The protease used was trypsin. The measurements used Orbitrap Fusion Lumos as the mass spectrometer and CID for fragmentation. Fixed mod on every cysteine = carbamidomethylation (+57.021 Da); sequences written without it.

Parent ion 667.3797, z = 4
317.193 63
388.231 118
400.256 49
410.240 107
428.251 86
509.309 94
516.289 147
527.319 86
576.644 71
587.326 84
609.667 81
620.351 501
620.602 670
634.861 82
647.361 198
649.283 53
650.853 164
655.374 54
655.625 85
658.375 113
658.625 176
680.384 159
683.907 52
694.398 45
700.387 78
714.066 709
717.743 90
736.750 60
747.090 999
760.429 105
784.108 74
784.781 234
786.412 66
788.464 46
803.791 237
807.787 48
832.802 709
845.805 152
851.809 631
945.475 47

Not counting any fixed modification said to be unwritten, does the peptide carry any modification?
No.

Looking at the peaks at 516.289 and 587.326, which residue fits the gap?
Observed difference: 71.037. Matching residue: alanine (A). Residue mass: 71.037.

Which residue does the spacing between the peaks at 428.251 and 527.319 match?
The residue mass of valine (V) is 99.068, which matches the gap of 99.068.

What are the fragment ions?
317.193 -> y3+ +AAR, 388.231 -> y4+ +A, 516.289 -> y6+ +GA, 587.326 -> y7+ +A, 945.475 -> y11+, 650.853 -> y15++, 700.387 -> y16++ +V, 786.412 -> y18++ +GD, 576.644 -> y19+++ +R, 609.667 -> y20+++ +V, 647.361 -> y21+++ +I, 680.384 -> y22+++ +V, 714.066 -> y23+++ +T, 747.090 -> y24+++ +V, 784.781 -> y25+++ +L, 803.791 -> y26+++ +G, 832.802 -> y27+++ +S, 851.809 -> y28+++ +G, 428.251 -> b5+, 527.319 -> b6+ +V, 683.907 -> b14++, 717.743 -> b23+++, 736.750 -> b24+++ +G, 760.429 -> b25+++ +A, 784.108 -> b26+++ +A, 807.787 -> b27+++ +A, 410.240 -> b5-H2O+, 509.309 -> b6-H2O+, 788.464 -> b17-H2O++, 400.256 -> a5+

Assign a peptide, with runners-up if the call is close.
IGSGLVTVIVRGDVGAVKAATDAGAAAAR, probability 99%

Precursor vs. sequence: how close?
With a calculated m/z of 667.3792, the error comes to +0.8 ppm.